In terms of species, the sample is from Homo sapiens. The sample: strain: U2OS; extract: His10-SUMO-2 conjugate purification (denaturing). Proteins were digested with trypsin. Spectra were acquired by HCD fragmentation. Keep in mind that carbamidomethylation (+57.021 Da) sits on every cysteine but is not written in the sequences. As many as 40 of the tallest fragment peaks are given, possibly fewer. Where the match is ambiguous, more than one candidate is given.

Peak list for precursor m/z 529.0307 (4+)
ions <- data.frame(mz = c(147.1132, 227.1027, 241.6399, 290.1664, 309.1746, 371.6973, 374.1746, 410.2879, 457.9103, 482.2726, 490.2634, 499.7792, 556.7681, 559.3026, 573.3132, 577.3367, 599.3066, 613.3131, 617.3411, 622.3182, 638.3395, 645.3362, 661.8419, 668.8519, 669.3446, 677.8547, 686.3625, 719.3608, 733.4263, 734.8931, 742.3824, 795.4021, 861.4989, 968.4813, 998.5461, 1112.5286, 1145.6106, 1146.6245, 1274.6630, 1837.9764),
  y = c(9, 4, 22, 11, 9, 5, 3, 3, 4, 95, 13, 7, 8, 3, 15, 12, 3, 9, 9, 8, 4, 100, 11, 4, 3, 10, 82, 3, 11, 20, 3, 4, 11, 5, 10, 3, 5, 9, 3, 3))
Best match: PRIDYPPEFHQRPGYLK (99%)
PTMs: none
Elemental formula: C99H145N27O25
Calculated monoisotopic mass: 2112.0905 Da
Share of listed intensity explained: 82%
Neutral mass: 2112.094 Da
Residues the ladder does not order: P1-D4, P13-L16
Identified fragments: {"y1": 147.1132, "int. PE": 227.1027, "b4^2": 241.6399, "b6^2": 371.6973, "y11^3": 457.9103, "b4": 482.2726, "y12^3": 490.2634, "y8^2": 499.7792, "y9^2": 573.3132, "y5": 577.3367, "a5": 617.3411, "b5": 645.3362, "y11-NH3^2": 677.8547, "y11^2": 686.3625, "y6": 733.4263, "y12^2": 734.8931, "b6": 742.3824, "y7": 861.4989, "b8": 968.4813, "y8": 998.5461, "y9": 1145.6106, "y10": 1274.6630}